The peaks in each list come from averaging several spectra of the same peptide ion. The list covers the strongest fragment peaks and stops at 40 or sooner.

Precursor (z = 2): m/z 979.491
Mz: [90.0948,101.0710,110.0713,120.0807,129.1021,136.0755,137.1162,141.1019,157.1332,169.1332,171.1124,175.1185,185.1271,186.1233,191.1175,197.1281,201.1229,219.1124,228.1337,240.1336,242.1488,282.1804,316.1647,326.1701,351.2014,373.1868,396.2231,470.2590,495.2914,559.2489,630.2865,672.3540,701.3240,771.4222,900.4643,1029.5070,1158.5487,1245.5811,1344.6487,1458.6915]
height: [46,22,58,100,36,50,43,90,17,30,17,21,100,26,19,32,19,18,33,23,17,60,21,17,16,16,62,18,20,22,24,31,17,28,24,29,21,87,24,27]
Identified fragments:
m/z 185.1271: y1 +R[Label:13C(6)15N(4)]
m/z 470.2590: y4 +GLD
m/z 672.3540: y6 +TT
m/z 771.4222: y7 +V
m/z 900.4643: y8 +E
m/z 1029.5070: y9 +E
m/z 1158.5487: y10 +E
m/z 1245.5811: y11 +S
m/z 1344.6487: y12 +V
m/z 1458.6915: y13 +N
m/z 219.1124: b2 +FA
m/z 316.1647: b3 +P
m/z 191.1175: a2
m/z 171.1124: int(GL)
m/z 201.1229: int(VT)
m/z 228.1337: int(LN)
m/z 240.1336: int(APA)
m/z 282.1804: int(PAL)
m/z 396.2231: int(PALN)
m/z 495.2914: int(PALNV)
m/z 120.0807: F immonium
Potential peptides:
1) FAPALNVSEEEVTTGLDR[Label:13C(6)15N(4)] 0.99
Modifications: a heavy SILAC label on R18
Chemical formula: C78[13C]6H134N18[15N]4O31
Monoisotopic mass: 1956.9668 Da
Explained intensity: 57%
Protein match: Succinylornithine transaminase (astC, P77581)

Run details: Species of origin: Escherichia coli. MS/MS fragmentation: HCD.